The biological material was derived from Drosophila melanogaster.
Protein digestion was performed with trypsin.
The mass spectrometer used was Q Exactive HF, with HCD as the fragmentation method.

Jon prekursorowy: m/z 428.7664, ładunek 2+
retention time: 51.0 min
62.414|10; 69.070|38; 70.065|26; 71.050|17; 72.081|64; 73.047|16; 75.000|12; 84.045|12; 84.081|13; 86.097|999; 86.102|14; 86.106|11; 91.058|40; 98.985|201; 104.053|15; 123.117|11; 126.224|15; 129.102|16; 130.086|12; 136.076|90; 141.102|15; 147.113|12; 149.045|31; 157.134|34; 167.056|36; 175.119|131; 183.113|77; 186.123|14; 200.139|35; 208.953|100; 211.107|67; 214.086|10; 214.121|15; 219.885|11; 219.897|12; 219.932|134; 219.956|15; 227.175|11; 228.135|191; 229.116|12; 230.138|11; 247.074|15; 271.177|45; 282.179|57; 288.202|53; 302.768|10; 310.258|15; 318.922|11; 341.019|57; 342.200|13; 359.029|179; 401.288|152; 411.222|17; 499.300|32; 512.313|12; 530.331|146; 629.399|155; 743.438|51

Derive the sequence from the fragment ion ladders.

The precursor has m/z 428.7664 and charge 2+, which gives a neutral mass of 855.518 Da.

y series, C-terminal residue first, counted from water plus a proton (19.018):
y1 175.119: +156.101 = R
y2 288.202: +113.083 = L/I
y3 401.288: +113.086 = L/I
y4 530.331: +129.043 = E
y5 629.399: +99.068 = V
y6 743.438: +114.039 = N
Spacing between the final y ion and MH+: 113.09 = L/I

Peptide matched to the spectrum: INVEILR, computed mass 855.518 Da. These steps cannot tell L from I.

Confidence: 98%
Matched peaks: 72.081 imm V, 84.045 imm E-H2O, 86.097 imm L/I, 175.119 y1, 186.123 int(NV-CO), 200.139 a2, 211.107 b2-NH3, 214.121 int(NV), 227.175 int(IL), 228.135 b2, 271.177 y2-NH3, 288.202 y2, 401.288 y3, 530.331 y4, 629.399 y5, 743.438 y6